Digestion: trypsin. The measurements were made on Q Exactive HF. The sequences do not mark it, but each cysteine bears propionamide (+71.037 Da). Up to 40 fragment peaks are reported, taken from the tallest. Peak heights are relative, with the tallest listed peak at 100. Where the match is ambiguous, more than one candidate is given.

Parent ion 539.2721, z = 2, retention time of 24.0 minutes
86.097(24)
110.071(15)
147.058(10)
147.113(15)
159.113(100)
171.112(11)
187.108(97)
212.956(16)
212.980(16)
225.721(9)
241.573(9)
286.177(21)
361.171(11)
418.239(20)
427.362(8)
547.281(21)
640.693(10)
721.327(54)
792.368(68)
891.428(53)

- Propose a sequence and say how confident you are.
  SVVACESVGR [99%]

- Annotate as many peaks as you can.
  y4	418.24
y5	547.28
y6	721.33
y6(2+)	361.17
y7	792.37
y8	891.43
b2	187.11
b3	286.18
a2	159.11
int VA	171.11

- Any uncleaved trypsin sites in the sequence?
  The peptide contains none.

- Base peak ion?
  m/z 159.113 is labelled a2, which refers to the first 2 residues (SV), charge 1+, minus CO.

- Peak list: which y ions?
  y4, y5, y6, y7 and y8.